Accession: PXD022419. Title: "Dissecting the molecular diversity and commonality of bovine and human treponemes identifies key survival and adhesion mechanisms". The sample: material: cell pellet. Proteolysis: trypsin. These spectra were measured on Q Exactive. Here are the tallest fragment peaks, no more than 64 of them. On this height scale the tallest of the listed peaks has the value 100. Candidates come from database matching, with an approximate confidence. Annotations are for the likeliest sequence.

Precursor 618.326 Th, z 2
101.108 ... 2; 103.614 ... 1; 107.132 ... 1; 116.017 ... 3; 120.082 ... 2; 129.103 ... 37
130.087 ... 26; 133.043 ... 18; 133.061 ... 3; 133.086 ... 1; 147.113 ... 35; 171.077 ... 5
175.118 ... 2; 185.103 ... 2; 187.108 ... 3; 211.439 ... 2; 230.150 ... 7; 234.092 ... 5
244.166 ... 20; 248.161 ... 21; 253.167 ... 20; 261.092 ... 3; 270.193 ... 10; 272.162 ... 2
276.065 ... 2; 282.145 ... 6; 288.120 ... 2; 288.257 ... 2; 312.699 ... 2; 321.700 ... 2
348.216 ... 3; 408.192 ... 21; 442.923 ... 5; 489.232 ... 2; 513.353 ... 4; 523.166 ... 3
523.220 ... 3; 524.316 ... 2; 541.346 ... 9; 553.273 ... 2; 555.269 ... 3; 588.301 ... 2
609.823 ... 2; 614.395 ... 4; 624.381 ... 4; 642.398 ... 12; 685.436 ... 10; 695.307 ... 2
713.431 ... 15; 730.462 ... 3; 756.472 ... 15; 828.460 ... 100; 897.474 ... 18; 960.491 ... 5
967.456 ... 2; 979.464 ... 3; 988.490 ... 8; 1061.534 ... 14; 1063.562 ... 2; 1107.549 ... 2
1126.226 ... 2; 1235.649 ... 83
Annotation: y1 at 147.113, y2 at 248.161, y3 at 408.192, y4 at 523.220, y6 at 695.307, b2 at 270.193, b5 at 541.346, b6 at 642.398, b6^2 at 321.700, b7 at 713.431, b8 at 828.460, b9 at 988.490, y1-H2O at 129.103, y1-NH3 at 130.087, y2-H2O at 230.150, y10-NH3^2 at 553.273, b2-NH3 at 253.167, b5-NH3 at 524.316, b6-H2O at 624.381, b6-H2O^2 at 312.699, b7-H2O^2 at 348.216, a5 at 513.353, a7 at 685.436, a9 at 960.491, parent at 1235.649, internal TGL at 272.162, internal DC[Carbamidomethyl] at 276.065, internal TAD at 288.120, immonium K at 101.108, immonium C(cam) at 133.043
Putative peptide: LRTGLTADC[Carbamidomethyl]TK - 99%
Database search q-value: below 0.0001
Source protein: Electron transfer flavoprotein subunit alpha (etfA, A0A0B7GWC8)
Position in protein: 117-127
Residues whose order the peaks leave open: L1-R2, T3-L5